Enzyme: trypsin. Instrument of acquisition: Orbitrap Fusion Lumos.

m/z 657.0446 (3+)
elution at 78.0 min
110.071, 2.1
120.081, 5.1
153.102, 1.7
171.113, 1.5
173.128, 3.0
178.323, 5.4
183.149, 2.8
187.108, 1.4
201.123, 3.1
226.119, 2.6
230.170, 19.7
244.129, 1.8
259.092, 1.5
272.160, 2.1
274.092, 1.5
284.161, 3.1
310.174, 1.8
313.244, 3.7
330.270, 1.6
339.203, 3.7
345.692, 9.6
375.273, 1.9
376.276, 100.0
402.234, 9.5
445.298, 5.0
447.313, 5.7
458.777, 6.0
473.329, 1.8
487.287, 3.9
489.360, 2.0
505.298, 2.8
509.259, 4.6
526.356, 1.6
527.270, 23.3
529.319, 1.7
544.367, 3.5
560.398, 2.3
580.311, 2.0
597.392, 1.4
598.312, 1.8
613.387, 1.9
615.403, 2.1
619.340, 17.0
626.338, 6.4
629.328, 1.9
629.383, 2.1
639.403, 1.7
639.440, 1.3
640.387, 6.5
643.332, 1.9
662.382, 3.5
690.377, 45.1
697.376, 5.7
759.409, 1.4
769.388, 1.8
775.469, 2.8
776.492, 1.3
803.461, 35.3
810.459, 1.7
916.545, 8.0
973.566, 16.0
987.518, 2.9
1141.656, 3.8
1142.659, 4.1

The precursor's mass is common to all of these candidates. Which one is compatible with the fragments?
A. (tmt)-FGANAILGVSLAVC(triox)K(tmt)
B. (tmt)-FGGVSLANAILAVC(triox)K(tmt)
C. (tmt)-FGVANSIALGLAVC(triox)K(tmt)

(A)
Per candidate, the matched b and y ions number 11 for A, 5 for B and 5 for C.

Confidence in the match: 90%
Assigned peaks: imm(F) = 120.081, internal LG = 171.113, internal SL-28 = 173.128, internal VS = 187.108, internal SL = 201.123, internal GVS-18 = 226.119, tag ion = 230.170, internal GVS = 244.129, internal SLA = 272.160, y1 = 376.276, b3-18 = 487.287, b3 = 505.298, y2-18 = 509.259, y2 = 527.270, b4 = 619.340, y3 = 626.338, a5 = 662.382, b5 = 690.377, y4 = 697.376, a6 = 775.469, b6 = 803.461, y5 = 810.459, b7 = 916.545, b8 = 973.566, b10-18 = 1141.656, b10-18 isotope = 1142.659